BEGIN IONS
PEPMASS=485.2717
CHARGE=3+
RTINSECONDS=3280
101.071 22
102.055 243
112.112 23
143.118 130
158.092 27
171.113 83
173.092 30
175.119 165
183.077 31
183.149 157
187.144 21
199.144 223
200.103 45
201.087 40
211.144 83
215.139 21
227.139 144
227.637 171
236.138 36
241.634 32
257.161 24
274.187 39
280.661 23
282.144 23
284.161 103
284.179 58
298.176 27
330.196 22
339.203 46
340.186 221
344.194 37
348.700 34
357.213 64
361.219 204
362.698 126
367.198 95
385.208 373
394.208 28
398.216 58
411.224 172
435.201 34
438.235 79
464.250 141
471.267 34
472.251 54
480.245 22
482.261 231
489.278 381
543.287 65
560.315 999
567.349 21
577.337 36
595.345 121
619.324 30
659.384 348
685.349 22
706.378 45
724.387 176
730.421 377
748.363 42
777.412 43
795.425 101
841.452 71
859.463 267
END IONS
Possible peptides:
1. (+26.02)-SLGTPIEAVAQSVR [0.90]
Theoretical neutral mass: 1452.7936 Da | Mass error: -0.3 ppm | Protein match: Allophycocyanin alpha chain (apcA, Q01951) | Residues: 118-131 | Taxon: Synechocystis sp. | Order not shown by the fragments: S1-L2
Explained peaks: 101.071 imm Q, 102.055 imm E, 143.118 internal-LG-CO, 158.092 y_1-NH3, 171.113 internal-LG, 173.092 internal-EA-CO, 175.119 y_1, 183.077 internal-EA-H2O, 183.149 internal-PI-CO, 199.144 a_2, 200.103 internal-AQ, 201.087 internal-EA, 211.144 internal-PI, 227.139 b_2, 236.138 y_4-H2O++, 257.161 y_2-NH3, 274.187 y_2, 280.661 y_5++, 284.161 b_3, 330.196 y_6++, 340.186 internal-PIE, 344.194 y_3-NH3, 357.213 a_4, 361.219 y_3, 367.198 b_4-H2O, 385.208 b_4, 411.224 internal-PIEA, 464.250 b_5-H2O, 471.267 y_4-H2O, 472.251 y_4-NH3, 482.261 b_5, 489.278 y_4, 543.287 y_5-NH3, 560.315 y_5, 567.349 a_6, 577.337 b_6-H2O, 595.345 b_6, 659.384 y_6, 706.378 b_7-H2O, 724.387 b_7, 730.421 y_7, 777.412 b_8-H2O, 795.425 b_8, 841.452 y_8-H2O, 859.463 y_8

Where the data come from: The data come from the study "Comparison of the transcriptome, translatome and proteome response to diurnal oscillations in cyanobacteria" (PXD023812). The sample material stems from Synechocystis sp. PCC 6803 substr. GT-I. Conditions of this sample: strain: PCC 6803 substrain GT-I; material: cells; medium: BG-11; setting: turbidostat photobioreactor, artificial day-night light regime, 7% CO2. Protease: trypsin. Recorded with HCD fragmentation (instrument: Q Exactive HF).